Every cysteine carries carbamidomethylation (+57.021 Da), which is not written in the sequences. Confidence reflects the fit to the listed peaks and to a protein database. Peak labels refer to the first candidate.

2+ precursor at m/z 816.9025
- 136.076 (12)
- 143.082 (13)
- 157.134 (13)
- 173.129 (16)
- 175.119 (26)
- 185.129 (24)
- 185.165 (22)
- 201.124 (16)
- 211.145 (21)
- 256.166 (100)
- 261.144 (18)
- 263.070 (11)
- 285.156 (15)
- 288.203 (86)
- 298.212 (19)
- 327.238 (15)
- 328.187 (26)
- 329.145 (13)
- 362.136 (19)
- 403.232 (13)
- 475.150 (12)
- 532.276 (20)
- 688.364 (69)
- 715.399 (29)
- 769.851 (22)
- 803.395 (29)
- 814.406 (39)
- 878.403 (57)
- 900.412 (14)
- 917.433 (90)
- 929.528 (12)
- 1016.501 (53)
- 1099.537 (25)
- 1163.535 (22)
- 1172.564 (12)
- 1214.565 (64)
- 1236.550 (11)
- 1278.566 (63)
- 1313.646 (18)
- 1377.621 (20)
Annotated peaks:
175.12,y1
288.20,y2
403.23,y3
532.28,y4
688.36,y6
803.40,y7
917.43,y8
1016.50,y9
1163.54,y10
1278.57,y11
1377.62,y12
143.08,b2
256.17,b3
900.41,y8-NH3
1099.54,y10-CH4SO
1214.57,y11-CH4SO
157.13,int. AL-CO
185.13,int. AL
263.07,int. DM[Oxidation]
328.19,int. LVD
329.15,int. VND
362.14,int. VDM[Oxidation]
Peptide: AALVDM[Oxidation]VNDGVEDLR
Est. probability: 0.99
Close rivals: none
Molecular formula: C67H113N19O26S; Theoretical neutral mass: 1631.7825 Da; Explained intensity: 69%; Protein: Glutathione S-transferase P (GSTP1, P09211); Location: 87-101; Observed mass: 1631.790 Da

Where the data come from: The sample analysed here came from Homo sapiens. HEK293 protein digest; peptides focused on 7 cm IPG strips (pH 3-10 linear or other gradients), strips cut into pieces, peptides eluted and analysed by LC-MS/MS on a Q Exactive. Experimental condition: run type: fraction series; strain: HEK293; material: cells; dose: 25 µg peptide; fraction: 01. How were the ions fragmented? By HCD.